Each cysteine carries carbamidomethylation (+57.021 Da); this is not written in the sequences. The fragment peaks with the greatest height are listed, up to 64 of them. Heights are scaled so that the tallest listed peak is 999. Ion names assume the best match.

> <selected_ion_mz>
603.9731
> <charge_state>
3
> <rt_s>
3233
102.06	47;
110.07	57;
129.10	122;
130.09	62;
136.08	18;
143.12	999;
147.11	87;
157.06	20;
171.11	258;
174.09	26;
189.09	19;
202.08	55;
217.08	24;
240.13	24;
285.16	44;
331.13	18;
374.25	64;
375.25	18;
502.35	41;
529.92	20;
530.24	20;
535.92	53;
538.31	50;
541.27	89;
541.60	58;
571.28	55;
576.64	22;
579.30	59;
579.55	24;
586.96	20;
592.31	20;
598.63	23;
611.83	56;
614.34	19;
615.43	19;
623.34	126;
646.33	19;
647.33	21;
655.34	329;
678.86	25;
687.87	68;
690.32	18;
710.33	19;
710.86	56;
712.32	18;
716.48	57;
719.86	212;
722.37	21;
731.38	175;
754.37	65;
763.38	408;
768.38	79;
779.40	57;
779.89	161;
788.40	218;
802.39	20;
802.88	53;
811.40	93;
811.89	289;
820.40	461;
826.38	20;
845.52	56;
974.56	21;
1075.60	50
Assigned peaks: [(143.12, "a2"), (820.40, "y14++"), (763.38, "y13++"), (655.34, "y11++"), (811.89, "y14-NH3++"), (171.11, "b2"), (788.40, "y14-CH4SO++"), (719.86, "y12++"), (731.38, "y13-CH4SO++"), (623.34, "y11-CH4SO++"), (129.10, "y1-H2O"), (811.40, "y14-H2O++"), (147.11, "y1"), (687.87, "y12-CH4SO++"), (754.37, "y13-H2O++"), (374.25, "y3"), (130.09, "y1-NH3"), (716.48, "y6"), (845.52, "y7"), (611.83, "y10++"), (710.86, "y12-H2O++"), (202.08, "internal-NS"), (538.31, "y9++"), (1075.60, "y9"), (102.06, "imm. E"), (285.16, "b3"), (502.35, "y4"), (174.09, "internal-NS-CO"), (217.08, "internal-SE"), (974.56, "y8"), (615.43, "y5"), (189.09, "internal-SE-CO"), (646.33, "y11-H2O++"), (331.13, "internal-NSE")]
Candidate sequences:
1. GLNSESM[Oxidation]TEETLKRAK, probability 99%
Mods: oxidation on M7; Theoretical neutral mass: 1808.8938 Da; Error: +2.0 ppm; Intensity explained: 81%; Bond coverage: 13 of 15; From protein: Carbamoyl-phosphate synthase [ammonia], mitochondrial (CPS1, P31327); Location: 893-908; Species: Homo sapiens

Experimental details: The sample was prepared from Homo sapiens. The sample: method: Q Exactive, LC-MS/MS. The proteins underwent trypsin digestion. The spectra were recorded with HCD fragmentation.